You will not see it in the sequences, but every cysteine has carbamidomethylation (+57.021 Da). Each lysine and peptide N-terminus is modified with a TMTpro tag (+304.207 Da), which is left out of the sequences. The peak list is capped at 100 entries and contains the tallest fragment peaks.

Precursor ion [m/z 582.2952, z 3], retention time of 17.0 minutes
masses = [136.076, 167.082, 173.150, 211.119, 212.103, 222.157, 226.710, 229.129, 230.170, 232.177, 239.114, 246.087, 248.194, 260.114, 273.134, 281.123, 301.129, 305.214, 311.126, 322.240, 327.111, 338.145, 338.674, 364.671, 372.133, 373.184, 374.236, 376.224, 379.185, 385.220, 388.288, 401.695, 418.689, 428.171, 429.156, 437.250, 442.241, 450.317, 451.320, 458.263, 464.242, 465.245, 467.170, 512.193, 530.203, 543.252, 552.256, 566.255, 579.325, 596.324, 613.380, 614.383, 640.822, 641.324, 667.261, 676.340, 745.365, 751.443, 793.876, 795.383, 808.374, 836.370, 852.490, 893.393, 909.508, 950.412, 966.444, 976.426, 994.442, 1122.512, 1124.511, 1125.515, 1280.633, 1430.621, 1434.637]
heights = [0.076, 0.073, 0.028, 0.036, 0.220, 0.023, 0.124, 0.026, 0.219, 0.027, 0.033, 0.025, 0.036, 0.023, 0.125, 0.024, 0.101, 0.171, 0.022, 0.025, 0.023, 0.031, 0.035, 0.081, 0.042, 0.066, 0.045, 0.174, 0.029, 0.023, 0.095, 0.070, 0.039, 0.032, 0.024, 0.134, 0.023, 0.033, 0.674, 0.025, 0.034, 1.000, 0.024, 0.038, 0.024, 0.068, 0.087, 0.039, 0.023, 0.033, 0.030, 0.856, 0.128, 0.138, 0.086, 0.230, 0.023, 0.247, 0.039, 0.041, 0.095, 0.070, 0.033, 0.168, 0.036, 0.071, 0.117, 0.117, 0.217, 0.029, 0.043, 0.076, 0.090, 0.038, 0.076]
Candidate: CPNCGTHYK
ID confidence: 99%
PTMs: only the fixed ones
Error: -2.5 ppm
Matched intensity: 72%
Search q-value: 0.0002
Residues whose order the peaks leave open: P2-N3
Assignments: 136.08 is immonium Y | 211.12 is TH-CO internal | 212.10 is PN internal | 239.11 is TH internal | 273.13 is HY-CO internal | 301.13 is HY internal | 305.21 is cleaved tag | 372.13 is PNC internal | 376.22 is y(3) 2+ | 429.16 is PNCG internal | 437.25 is a(1) | 451.32 is y(1) | 465.25 is b(1) | 530.20 is PNCGT internal | 566.26 is b(7) 2+ | 614.38 is y(2) | 640.82 is y(8) 2+ | 641.32 is y(8) 2+ isotope | 667.26 is PNCGTH internal | 676.34 is b(3) | 751.44 is y(3) | 808.37 is a(4) | 836.37 is b(4) | 852.49 is y(4) | 893.39 is b(5) | 909.51 is y(5) | 966.44 is a(6) | 976.43 is b(6)-H2O | 994.44 is b(6) | 1280.63 is y(8)

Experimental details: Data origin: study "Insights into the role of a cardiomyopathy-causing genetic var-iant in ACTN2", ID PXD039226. Material from Mus musculus was analysed. Experimental condition: strain: C57BL/6J; material: embryonic heart ventricle; time: embryonic day 15.5; multiplexed genotypes: wild type and homozygous Actn2 p.Met228Thr (6 each). Digestion was done with trypsin. The spectra were recorded on Q Exactive HF.